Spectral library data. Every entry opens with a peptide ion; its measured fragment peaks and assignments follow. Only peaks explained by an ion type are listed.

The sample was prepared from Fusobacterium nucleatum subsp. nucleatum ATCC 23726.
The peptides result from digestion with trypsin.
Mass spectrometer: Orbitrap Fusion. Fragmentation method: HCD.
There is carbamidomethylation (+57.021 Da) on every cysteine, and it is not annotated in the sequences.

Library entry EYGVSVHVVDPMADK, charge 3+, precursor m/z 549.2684
136.076 58.2 [Y immonium]
147.113 31.6 [y1]
159.113 8.6 [internal VS-CO]
187.108 25.4 [internal VS]
209.140 18.1 [internal VH-CO]
215.103 7.7 [internal VD]
229.101 7.3 [internal PM]
237.135 24.6 [internal VH]
244.129 13.2 [y2-H2O]
262.140 26.1 [y2]
265.119 37.1 [a2]
275.103 24.5 [b2-H2O]
306.157 11.9 [internal SVH-H2O]
324.167 36.5 [internal SVH]
333.177 28.1 [y3]
336.203 8.3 [internal VHV]
415.166 19.3 [internal DPMA]
423.236 18.0 [internal VSVH]
451.231 23.1 [internal HVVD]
506.251 38.5 [y9++]
561.271 100.0 [y5]
599.301 9.4 [y11++]
676.299 11.0 [y6]
775.368 25.4 [y7]
874.436 23.0 [y8]
1011.493 10.5 [y9]
Est. probability: 0.99

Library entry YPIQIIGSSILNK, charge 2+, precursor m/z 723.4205
129.102 72.0 [y1-H2O]
130.086 25.6 [y1-NH3]
136.076 100.0 [Y immonium]
147.113 53.5 [y1]
183.150 45.8 [internal PI-CO]
211.145 24.5 [internal PI]
233.129 62.5 [a2]
242.151 35.1 [internal IQ]
244.130 22.2 [y2-NH3]
261.124 70.7 [b2]
261.157 70.1 [y2]
339.204 79.6 [internal PIQ]
374.209 25.3 [b3]
374.241 36.8 [y3]
452.288 32.4 [internal PIQI]
502.268 34.8 [b4]
615.352 25.5 [b5]
718.412 61.1 [y7]
831.496 64.0 [y8]
944.580 29.9 [y9]
1055.612 21.5 [y10-NH3]
1072.636 25.8 [y10]
Est. probability: 0.99

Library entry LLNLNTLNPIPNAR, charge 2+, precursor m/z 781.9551
175.119 21.4 [y1]
199.181 44.8 [a2]
200.140 17.0 [internal LN-CO]
215.139 7.7 [internal TL]
216.098 8.7 [internal NT]
227.176 43.1 [b2]
228.135 25.9 [internal LN]
283.143 7.3 [internal PNA]
341.219 40.4 [b3]
440.226 23.2 [y4-NH3]
457.253 79.0 [y4]
667.391 100.0 [y6]
764.405 8.1 [y7-NH3]
894.518 36.0 [y8]
995.565 30.4 [y9]
1092.585 11.6 [y10-NH3]
1109.608 50.6 [y10]
1222.690 11.9 [y11]
1336.730 14.0 [y12]
Est. probability: 0.99

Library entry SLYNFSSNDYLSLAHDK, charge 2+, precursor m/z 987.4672
173.129 100.0 [a2]
201.124 70.6 [b2]
209.104 14.2 [internal AH]
234.124 22.0 [internal NF-CO]
249.160 45.6 [internal LY-CO]
250.119 15.7 [internal YN-CO]
253.094 38.4 [internal HD]
262.119 24.2 [internal NF]
262.140 30.8 [y2]
277.155 30.4 [internal LY]
278.114 85.3 [internal YN]
324.131 13.4 [internal AHD]
346.177 13.6 [b3-H2O]
364.188 26.3 [b3]
399.199 91.7 [y3]
425.183 15.1 [internal YNF]
470.236 78.8 [y4]
478.230 13.8 [b4]
583.321 31.4 [y5]
625.300 16.3 [b5]
670.353 82.1 [y6]
783.437 29.3 [y7]
946.499 45.0 [y8]
1061.524 26.7 [y9]
1175.567 21.4 [y10]
1262.602 46.0 [y11]
1349.633 69.1 [y12]
1496.702 25.8 [y13]
1610.742 13.0 [y14]
Est. probability: 0.99

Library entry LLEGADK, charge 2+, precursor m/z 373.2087
84.045 11.5 [E-H2O immonium]
84.081 26.0 [K-NH3 immonium]
86.097 100.0 [L/I immonium]
102.055 14.2 [E immonium]
129.102 66.9 [y1-H2O]
130.086 9.6 [y1-NH3]
147.113 18.2 [y1]
199.181 28.5 [a2]
227.176 3.6 [b2]
244.130 13.6 [y2-H2O]
390.199 6.2 [y4]
501.232 11.7 [y5-H2O]
519.242 9.4 [y5]
632.326 5.7 [y6]
Est. probability: 0.95